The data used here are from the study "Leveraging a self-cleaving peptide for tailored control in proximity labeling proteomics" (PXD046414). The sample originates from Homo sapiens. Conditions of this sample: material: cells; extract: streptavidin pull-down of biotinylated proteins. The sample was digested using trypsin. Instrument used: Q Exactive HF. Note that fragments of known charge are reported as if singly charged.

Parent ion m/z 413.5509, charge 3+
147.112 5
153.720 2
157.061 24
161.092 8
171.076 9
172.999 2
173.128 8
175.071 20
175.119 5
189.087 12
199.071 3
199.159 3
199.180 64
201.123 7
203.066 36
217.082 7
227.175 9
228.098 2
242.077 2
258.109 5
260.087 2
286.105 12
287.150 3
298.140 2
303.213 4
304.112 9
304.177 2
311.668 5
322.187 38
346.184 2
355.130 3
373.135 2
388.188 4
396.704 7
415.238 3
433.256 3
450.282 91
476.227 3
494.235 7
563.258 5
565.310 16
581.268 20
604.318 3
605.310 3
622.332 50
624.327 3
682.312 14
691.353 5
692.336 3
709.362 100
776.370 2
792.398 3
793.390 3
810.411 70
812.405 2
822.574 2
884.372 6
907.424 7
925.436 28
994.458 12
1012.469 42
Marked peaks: 147.11 is y1, 303.21 is y2, 450.28 is y3, 565.31 is y4, 622.33 is y5, 311.67 is y5(2+), 709.36 is y6, 810.41 is y7, 925.44 is y8, 1012.47 is y9, 227.18 is b2, 433.26 is y3-17, 604.32 is y5-18, 691.35 is y6-18, 692.34 is y6-17, 792.40 is y7-18, 793.39 is y7-17, 396.70 is y7-18(2+), 907.42 is y8-18, 994.46 is y9-18, 199.18 is a2, 161.09 is internal TS-28, 171.08 is internal TS-18, 173.13 is internal IS-28, 175.07 is internal SD-28, 189.09 is internal TS, 199.07 is internal DT-18, 201.12 is internal IS, 203.07 is internal SD, 217.08 is internal DT, 242.08 is internal SGD-18, 260.09 is internal SGD, 286.11 is internal SDT-18, 304.11 is internal SDT, 304.18 is internal FR, 476.23 is internal GDFR
Top hit: IISDTSGDFRK
Confidence in the match: 99%
Mods: none
Calculated monoisotopic mass: 1237.6303 Da
Mass error: +0.5 ppm
Share of listed intensity explained: 80%
Cleavages seen: 9 of 10
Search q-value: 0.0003
Termini: one end was not made by the enzyme